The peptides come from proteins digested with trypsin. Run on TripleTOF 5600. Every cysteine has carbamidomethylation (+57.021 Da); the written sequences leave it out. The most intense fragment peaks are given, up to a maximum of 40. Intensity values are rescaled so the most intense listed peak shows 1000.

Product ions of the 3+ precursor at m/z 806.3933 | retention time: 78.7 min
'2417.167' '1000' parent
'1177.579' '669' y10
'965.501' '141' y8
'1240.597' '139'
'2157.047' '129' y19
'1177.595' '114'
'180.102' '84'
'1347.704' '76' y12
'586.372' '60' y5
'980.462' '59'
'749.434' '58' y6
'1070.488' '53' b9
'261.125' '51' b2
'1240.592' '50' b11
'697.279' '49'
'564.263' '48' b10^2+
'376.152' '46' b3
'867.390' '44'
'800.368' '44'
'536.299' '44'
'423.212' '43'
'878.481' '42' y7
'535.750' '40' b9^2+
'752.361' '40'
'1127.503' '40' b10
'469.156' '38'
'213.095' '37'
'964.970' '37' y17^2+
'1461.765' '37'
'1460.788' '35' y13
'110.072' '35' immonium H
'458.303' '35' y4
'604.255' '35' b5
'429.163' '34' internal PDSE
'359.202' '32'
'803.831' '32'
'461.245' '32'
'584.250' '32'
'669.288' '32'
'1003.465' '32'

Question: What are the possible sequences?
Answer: {"LM(ox)DIDSEHLGIPDSEYQAIVR": "confident"}

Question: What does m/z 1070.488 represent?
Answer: The identity of the m/z 1070.488 peak is b9: the first 9 residues (LMDIDSEHL), charge 1+.

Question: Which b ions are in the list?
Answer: b2, b3, b5, b9, b10 and b11.